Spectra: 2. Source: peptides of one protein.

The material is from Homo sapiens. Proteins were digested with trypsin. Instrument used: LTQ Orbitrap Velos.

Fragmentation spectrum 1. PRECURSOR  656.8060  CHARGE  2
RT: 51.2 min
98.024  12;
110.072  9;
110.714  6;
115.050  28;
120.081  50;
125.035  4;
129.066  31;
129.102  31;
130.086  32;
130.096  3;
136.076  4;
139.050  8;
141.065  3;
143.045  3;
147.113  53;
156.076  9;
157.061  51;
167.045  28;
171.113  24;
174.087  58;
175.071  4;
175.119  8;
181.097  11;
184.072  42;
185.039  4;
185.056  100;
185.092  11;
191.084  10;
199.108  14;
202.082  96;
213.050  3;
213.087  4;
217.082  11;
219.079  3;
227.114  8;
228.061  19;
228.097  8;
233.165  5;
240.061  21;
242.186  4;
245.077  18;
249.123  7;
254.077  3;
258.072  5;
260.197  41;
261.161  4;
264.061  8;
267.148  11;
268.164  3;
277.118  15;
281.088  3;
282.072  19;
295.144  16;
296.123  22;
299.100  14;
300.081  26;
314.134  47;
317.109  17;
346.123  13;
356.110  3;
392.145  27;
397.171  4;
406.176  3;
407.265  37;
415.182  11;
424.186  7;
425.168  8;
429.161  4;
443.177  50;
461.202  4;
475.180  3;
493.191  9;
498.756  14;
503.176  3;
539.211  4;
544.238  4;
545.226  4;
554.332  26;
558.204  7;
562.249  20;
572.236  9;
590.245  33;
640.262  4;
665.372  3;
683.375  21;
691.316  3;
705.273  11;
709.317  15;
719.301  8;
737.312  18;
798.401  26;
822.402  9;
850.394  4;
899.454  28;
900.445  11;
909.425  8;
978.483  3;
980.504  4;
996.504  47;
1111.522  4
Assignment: NSDPTDEFFLK (confidence 0.99)
Peaks accounted for:
147.113: y1
260.197: y2
407.265: y3
554.332: y4
683.375: y5
798.401: y6
899.454: y7
996.504: y8
498.756: y8^2+
1111.522: y9
202.082: b2
317.109: b3
129.102: y1-H2O
130.086: y1-NH3
242.186: y2-H2O
978.483: y8-H2O
184.072: b2-H2O
185.056: b2-NH3
299.100: b3-H2O
300.081: b3-NH3
174.087: a2
171.113: int PT-CO
181.097: int PT-H2O
185.092: int DP-CO
199.108: int PT
213.087: int DP
217.082: int TD
233.165: int FL-CO
245.077: int DE
249.123: int EF-CO
261.161: int FL
267.148: int FF-CO
277.118: int EF
295.144: int FF
296.123: int DPT-H2O
314.134: int DPT
346.123: int TDE
392.145: int DEF
406.176: int EFF-H2O
424.186: int EFF
429.161: int DPTD
443.177: int PTDE
493.191: int TDEF
539.211: int DEFF
590.245: int PTDEF
737.312: int PTDEFF
120.081: imm F

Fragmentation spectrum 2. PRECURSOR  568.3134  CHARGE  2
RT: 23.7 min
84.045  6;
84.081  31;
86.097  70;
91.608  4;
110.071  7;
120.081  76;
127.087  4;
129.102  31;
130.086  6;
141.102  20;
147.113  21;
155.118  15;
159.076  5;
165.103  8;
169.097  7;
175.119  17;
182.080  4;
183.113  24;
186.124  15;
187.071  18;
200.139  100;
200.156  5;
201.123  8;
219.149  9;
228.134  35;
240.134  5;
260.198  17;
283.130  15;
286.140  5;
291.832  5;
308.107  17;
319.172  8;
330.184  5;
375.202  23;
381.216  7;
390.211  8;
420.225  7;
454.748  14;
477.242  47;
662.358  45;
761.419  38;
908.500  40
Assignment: NLFVK(cam)SAGSR (confidence 0.90)
Peaks accounted for:
175.119: y1
319.172: y3
390.211: y4
477.242: y5
662.358: y6
761.419: y7
381.216: y7^2+
908.500: y8
454.748: y8^2+
228.134: b2
375.202: b3
200.139: a2
159.076: int SA
86.097: imm L/I
120.081: imm F

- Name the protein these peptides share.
  Collagen alpha-3(VI) chain (COL6A3, P12111).